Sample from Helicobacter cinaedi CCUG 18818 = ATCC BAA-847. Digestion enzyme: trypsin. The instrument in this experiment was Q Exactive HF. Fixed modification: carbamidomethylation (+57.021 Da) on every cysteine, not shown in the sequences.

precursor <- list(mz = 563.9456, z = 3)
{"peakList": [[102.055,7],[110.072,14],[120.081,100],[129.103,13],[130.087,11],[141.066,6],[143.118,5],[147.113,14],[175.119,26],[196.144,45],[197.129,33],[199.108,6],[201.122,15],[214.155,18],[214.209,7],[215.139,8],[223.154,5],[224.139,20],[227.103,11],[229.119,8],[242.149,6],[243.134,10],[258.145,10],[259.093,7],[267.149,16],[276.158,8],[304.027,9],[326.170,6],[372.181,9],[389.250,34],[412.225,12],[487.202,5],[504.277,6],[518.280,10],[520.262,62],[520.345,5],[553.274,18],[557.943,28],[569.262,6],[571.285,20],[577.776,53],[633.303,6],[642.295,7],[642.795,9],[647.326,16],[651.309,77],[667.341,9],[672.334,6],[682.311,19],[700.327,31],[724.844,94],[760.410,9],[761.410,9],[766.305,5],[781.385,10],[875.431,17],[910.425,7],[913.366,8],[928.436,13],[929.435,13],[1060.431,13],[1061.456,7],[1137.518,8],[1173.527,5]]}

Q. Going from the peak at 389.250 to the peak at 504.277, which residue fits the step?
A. The interval measures 115.027 and matches aspartate (D), residue mass 115.027.

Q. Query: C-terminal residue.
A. That is arginine (R).

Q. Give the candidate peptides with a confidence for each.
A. QLFFDSERYDLTR
Confidence: 0.99

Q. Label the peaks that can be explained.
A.
102.055 imm(E)
120.081 imm(F)
175.119 y1
197.129 int LT-H2O
201.122 int DL-CO
214.155 a2
215.139 int LT
224.139 b2-H2O
229.119 int DL
242.149 b2
389.250 y3
412.225 y6^2
504.277 y4
518.280 b4-H2O
520.262 y8^2
557.943 p-H2O^3
569.262 y9-NH3^2
577.776 y9^2
633.303 b5-H2O
642.295 b10-H2O^2
642.795 y10-NH3^2
651.309 b5
667.341 y5
724.844 y11^2
781.385 y12^2
1137.518 y9-NH3

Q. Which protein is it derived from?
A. Multifunctional fusion protein (rpoB, A0ABN0B7Z4), residues 400 to 412.

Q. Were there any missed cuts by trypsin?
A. The count is 1, after R8.

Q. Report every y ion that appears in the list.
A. y1, y3, y4, y5, y6, y8, y9, y11 and y12.